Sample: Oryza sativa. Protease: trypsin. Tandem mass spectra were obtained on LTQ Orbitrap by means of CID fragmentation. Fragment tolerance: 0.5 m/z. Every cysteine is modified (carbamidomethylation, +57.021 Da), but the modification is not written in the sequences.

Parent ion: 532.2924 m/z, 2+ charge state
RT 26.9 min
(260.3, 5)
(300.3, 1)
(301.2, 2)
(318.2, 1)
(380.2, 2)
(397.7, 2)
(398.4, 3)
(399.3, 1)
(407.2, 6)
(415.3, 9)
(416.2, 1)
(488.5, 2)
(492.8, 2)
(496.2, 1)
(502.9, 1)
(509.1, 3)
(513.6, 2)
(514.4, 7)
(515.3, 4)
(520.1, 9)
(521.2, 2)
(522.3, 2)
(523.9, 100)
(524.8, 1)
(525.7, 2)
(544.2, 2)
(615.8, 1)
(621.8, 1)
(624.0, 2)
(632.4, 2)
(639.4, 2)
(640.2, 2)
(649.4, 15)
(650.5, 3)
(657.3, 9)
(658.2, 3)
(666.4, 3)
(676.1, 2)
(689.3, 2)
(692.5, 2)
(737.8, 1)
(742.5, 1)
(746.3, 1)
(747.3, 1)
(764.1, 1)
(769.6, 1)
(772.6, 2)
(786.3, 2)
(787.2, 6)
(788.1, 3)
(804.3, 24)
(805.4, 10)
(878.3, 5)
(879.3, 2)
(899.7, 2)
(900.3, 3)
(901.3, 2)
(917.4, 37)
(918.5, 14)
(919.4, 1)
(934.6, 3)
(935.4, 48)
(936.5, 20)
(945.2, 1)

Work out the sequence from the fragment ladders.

Precursor m/z 532.2924 at 2+ works out to 1062.570 Da neutral mass.

y ions: C-terminus first, starting mass water plus a proton (19.018):
y2 260.3: +241.3 = possibly K/Q + L/I (order not shown)
y3 407.2: +146.9 = F
y4 520.1: +112.9 = L/I
y5 649.4: +129.3 = E
y7 878.3: +228.9 = possibly D + N, or K/Q + T (order not shown)
y8 935.4: +57.1 = G
Step from the last y ion to MH+: 128.2 = K/Q

b ions read from the N-terminal end; the starting point is a proton (1.007):
b? 415.3: +414.3 = residues left unassigned
b? 544.2: +128.9 = E
b? 657.3: +113.1 = L/I
b? 804.3: +147.0 = F
b? 917.4: +113.1 = L/I
(MH+ - H2O) less the final b ion: 128.2 = K/Q

That gives (K/Q)G(228.9 Da)ELFL(K/Q); these steps do not settle the rest. Mass does not tell L from I, so L stands for either.

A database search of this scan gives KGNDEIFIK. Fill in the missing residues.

ND weighs 229.070, for the gap of 228.9.
The peptide's calculated mass is 1062.571 Da.

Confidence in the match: firm, 99%
Annotation: 935.4: y8, 917.4: b8, 804.3: b7, 936.5: y8 isotope, 649.4: y5, 918.5: b8 isotope, 805.4: b7 isotope, 520.1: y4, 415.3: b4, 657.3: b6, 407.2: y3, 787.2: b7-NH3, 260.3: y2, 878.3: y7, 658.2: b6 isotope, 900.3: b8-NH3, 788.1: b7-NH3 isotope, 650.5: y5 isotope, 786.3: b7-H2O, 640.2: b6-NH3, 544.2: b5, 639.4: b6-H2O, 901.3: b8-NH3 isotope, 879.3: y7 isotope, 521.2: y4 isotope, 416.2: b4 isotope